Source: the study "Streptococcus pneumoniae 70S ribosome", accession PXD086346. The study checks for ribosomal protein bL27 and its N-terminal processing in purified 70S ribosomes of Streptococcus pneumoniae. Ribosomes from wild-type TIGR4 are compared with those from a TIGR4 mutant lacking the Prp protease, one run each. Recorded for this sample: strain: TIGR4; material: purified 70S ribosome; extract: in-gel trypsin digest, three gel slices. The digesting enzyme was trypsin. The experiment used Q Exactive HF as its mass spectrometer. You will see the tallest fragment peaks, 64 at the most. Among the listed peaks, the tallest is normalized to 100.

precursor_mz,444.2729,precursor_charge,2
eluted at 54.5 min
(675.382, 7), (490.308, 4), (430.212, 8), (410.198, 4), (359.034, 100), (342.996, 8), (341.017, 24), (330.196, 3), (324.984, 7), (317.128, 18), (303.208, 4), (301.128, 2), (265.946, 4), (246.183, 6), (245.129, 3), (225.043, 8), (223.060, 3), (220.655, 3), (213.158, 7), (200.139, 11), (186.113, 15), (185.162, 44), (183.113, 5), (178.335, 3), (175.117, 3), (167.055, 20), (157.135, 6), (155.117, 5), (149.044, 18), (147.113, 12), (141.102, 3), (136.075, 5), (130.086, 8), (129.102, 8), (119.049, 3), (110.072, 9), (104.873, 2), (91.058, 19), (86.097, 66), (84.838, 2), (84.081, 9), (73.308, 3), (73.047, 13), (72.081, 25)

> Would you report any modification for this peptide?
No, nothing to report.

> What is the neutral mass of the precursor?
First m/z − 1.00728, then × 2: 886.531 Da.

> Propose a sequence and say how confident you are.
LVANMLVK
Match confidence: 0.95

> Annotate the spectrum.
72.08 immonium V, 84.08 immonium K-NH3, 86.10 immonium L/I, 129.10 y1-H2O, 130.09 y1-NH3, 147.11 y1, 185.16 a2, 213.16 b2, 246.18 y2, 317.13 int. ANM, 430.21 int. ANML, 490.31 y4, 675.38 y6

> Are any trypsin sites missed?
None.

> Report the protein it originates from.
Putative ribose-phosphate pyrophosphokinase 2 (prs2, P65241), residues 114 to 121.